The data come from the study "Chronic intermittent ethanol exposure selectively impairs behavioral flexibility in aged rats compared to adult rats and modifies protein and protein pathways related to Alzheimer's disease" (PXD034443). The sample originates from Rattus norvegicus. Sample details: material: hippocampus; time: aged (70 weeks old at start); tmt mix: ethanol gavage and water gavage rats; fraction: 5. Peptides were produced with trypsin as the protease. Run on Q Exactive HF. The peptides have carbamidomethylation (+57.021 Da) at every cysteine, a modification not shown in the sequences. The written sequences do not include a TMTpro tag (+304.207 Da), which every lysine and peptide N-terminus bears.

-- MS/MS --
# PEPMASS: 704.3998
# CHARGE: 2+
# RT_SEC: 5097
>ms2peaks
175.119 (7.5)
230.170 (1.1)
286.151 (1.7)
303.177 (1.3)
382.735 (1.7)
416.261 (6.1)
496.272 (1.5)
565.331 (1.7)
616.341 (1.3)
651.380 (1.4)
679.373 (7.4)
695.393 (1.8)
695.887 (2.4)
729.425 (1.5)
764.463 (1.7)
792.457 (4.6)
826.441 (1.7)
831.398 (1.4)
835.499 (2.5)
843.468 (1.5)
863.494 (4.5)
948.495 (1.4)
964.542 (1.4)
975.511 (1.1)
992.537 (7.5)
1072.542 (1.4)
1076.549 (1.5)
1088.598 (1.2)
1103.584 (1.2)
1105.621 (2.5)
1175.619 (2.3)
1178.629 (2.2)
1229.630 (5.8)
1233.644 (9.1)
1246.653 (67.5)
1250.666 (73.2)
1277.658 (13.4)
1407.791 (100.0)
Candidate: PYNLAELQR, probability 99%
Formula: C57[13C]7H103N15[15N]2O18
Precursor error: +0.6 ppm
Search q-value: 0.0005
Precursor neutral mass: 1406.785 Da
Termini: one end was not made by the enzyme
Residues whose order the peaks leave open: P1-Y2
Ion assignments:
y1	175.119
y2-NH3	286.151
y2	303.177
y3	416.261
b2	565.331
y5	616.341
a3	651.380
b3	679.373
precursor-H2O^2	695.393
precursor-NH3^2	695.887
y6	729.425
a4	764.463
b4	792.457
y7-NH3	826.441
a5	835.499
y7	843.468
b5	863.494
a6	964.542
b6-NH3	975.511
b6	992.537
b7-NH3	1088.598
b7	1105.621
precursor	1407.791